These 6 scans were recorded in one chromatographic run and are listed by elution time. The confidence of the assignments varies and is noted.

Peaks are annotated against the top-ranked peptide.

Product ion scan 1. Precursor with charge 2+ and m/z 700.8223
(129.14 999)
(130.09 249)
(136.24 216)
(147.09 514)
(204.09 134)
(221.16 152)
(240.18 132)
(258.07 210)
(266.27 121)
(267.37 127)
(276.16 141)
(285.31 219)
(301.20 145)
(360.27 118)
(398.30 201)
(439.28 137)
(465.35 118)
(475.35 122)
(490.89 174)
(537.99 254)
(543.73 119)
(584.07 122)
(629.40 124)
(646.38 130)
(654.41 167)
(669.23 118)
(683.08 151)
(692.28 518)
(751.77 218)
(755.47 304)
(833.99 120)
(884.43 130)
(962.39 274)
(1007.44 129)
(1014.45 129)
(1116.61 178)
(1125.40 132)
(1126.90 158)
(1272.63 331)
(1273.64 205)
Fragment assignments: y1-H2O 129.14 | y1 147.09 | b2-H2O 267.37 | y2 276.16 | b2 285.31 | y7++ 360.27 | b4 439.28 | a7 654.41 | p-H2O++ 692.28 | y10 962.39 | y12 1116.61 | b12 1125.40 | y13 1272.63 | y13 M+1 1273.64
Peptide candidates:
* QRGPGEGEEGAGEK - 90%
Modified residues: none | Formula: C55H89N19O24 | From protein: Zinc finger RNA-binding protein 2 (ZFR2, Q9UPR6) | Residues: 915-928

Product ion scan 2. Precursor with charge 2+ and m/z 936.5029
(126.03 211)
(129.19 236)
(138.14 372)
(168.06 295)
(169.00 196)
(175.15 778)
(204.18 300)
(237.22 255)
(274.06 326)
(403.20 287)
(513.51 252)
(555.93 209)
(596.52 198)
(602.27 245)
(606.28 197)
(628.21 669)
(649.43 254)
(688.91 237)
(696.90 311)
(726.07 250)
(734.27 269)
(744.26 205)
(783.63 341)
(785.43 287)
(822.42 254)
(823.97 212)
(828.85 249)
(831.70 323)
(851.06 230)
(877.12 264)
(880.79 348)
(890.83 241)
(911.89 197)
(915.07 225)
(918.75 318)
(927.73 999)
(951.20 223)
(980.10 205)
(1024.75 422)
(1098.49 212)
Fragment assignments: y1 175.15 | p-H2O++ 927.73
Peptide candidates:
* HEGSFIQGAEKSISLIR - 60%

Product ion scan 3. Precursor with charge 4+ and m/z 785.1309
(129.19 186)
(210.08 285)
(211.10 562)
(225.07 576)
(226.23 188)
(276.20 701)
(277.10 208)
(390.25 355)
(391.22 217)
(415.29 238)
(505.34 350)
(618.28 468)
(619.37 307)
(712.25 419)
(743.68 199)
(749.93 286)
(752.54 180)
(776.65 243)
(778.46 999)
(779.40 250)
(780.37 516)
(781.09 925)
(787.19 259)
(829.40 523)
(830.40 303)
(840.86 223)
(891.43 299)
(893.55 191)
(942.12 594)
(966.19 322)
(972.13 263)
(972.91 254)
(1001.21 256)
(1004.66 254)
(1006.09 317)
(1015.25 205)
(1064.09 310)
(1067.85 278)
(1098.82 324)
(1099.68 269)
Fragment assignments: b2 225.07 | y2 276.20 | y3 390.25 | b7++ 415.29 | y4 505.34 | y5 618.28 | y6 778.46 | y6 M+1 779.40 | p-H2O++++ 780.37 | b20+++ 787.19 | b7 829.40 | b7 M+1 830.40 | y7 891.43 | y8 1004.66
Peptide candidates:
* HSTIFENLANKADRDQYELLC[Carbamidomethyl]LDNTR as its M+1 isotope - 90%
Modified residues: carbamidomethylation on C21 | Formula: C133H210N40O46S

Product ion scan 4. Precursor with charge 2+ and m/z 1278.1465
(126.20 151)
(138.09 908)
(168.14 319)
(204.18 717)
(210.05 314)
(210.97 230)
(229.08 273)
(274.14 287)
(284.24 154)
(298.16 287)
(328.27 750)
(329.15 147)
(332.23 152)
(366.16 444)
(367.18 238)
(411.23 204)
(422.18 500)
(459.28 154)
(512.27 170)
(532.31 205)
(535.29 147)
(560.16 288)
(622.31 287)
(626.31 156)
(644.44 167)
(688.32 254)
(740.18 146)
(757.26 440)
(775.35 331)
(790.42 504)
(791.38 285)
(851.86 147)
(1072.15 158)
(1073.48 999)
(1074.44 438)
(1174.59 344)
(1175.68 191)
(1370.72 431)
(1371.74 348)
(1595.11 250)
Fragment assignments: b2 229.08 | b3 328.27 | y3 422.18 | b4 459.28 | a5 532.31 | y4 535.29 | b5 560.16 | y5 622.31 | y12++ 626.31 | b6 688.32 | y15++ 775.35
Peptide candidates:
* DIVMTQAVFSNPVTLGTSASISC[Carbamidomethyl]R as its M+1 isotope - 80%

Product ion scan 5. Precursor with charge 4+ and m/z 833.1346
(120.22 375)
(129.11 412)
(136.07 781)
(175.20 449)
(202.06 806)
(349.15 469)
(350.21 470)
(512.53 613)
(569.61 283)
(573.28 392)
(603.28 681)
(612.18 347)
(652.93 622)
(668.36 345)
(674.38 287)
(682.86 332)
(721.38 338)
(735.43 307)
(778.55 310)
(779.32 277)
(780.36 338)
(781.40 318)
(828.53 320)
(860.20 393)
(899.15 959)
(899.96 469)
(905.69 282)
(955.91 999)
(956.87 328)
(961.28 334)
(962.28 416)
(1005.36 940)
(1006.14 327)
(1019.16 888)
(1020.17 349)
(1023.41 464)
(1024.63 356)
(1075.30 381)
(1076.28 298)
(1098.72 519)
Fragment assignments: immonium F 120.22 | y1 175.20 | a2 202.06 | b6 780.36
Peptide candidates:
* KTQQFFDEMADPDLLEESSSLLEPSEMGR - 60%

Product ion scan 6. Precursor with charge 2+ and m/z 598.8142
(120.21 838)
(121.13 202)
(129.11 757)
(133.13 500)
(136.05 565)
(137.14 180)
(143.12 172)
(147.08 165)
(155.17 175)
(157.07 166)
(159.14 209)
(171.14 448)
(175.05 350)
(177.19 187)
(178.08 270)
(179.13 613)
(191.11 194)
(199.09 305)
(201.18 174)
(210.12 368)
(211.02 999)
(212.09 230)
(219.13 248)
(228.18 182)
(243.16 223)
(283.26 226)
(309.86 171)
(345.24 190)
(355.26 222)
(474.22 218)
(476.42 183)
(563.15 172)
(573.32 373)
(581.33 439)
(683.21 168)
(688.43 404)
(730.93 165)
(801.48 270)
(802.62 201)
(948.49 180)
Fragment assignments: immonium F 120.21 | y1-H2O 157.07 | y1 175.05 | b2-H2O 210.12 | b2-NH3 211.02 | b2 228.18 | y8-H2O++ 476.42 | b8-NH3 948.49
Peptide candidates:
* QVC[Carbamidomethyl]KKSFSGR - 90%
Modified residues: carbamidomethylation on C3 | Formula: C50H85N17O15S | From protein: Keratin, type II cytoskeletal 2 oral (KRT76, Q01546) | Residues: 4-13

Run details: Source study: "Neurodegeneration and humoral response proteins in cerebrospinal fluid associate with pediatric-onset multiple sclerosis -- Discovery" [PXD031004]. Sample source (organism): Homo sapiens. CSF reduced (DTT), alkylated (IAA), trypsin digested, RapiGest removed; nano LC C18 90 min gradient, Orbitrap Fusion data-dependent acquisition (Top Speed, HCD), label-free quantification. Conditions of this sample: material: cerebrospinal fluid; time: first demyelinating attack. Digestion of the proteins employed trypsin. Source instrument: Orbitrap Fusion. The fragment scans are low resolution (about ±0.5 m/z).